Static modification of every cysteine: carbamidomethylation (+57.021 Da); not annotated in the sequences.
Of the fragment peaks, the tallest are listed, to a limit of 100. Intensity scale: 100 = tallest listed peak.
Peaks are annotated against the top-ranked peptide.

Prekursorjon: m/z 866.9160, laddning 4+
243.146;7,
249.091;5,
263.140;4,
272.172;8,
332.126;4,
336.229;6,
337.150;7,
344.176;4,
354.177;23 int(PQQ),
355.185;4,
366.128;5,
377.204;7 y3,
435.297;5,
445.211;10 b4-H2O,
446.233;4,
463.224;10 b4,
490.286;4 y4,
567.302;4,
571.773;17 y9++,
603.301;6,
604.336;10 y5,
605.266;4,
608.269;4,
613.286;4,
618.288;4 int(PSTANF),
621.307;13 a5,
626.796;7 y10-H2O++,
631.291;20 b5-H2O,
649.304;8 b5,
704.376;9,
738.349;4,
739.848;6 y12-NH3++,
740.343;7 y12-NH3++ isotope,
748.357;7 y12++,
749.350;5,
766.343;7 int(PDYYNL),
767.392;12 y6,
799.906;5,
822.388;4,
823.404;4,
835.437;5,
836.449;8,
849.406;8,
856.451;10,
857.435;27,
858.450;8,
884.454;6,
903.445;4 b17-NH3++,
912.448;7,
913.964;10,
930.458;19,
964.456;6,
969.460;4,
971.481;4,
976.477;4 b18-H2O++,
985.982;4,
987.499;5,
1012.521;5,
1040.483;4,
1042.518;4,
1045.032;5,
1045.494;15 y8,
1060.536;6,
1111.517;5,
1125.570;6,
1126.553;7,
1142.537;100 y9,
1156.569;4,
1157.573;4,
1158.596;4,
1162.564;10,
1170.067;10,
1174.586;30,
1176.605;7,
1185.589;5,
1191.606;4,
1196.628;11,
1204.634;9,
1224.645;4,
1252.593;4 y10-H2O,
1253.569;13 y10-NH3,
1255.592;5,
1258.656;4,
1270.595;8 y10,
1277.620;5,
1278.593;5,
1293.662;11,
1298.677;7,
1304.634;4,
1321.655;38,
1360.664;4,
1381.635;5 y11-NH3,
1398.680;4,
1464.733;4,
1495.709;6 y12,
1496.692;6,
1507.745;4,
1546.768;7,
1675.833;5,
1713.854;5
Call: LTM[Oxidation]TWPIAAVDHPSTANFPQQPDYYNLTEK (90%)
Chemical formula: C157H230N38O49S | Calculated mass: 3463.6395 Da | Mass error: -1.3 ppm | Explained intensity: 40% | Bonds covered: 10 of 29
Probably mixed in: YVSYDFLDGTSEVLQHTSIANNK, charge 3, m/z 867.75; its peaks: 263.14 b2, 446.23 y4, 884.45 y8, 1012.52 y9, 1713.85 y16

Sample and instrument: Material from Segatella baroniae B14 was analysed. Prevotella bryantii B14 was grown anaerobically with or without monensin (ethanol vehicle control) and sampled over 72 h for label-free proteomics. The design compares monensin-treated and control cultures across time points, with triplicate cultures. Enzyme used for proteolysis: trypsin. Instrument and fragmentation method: Q Exactive HF, HCD.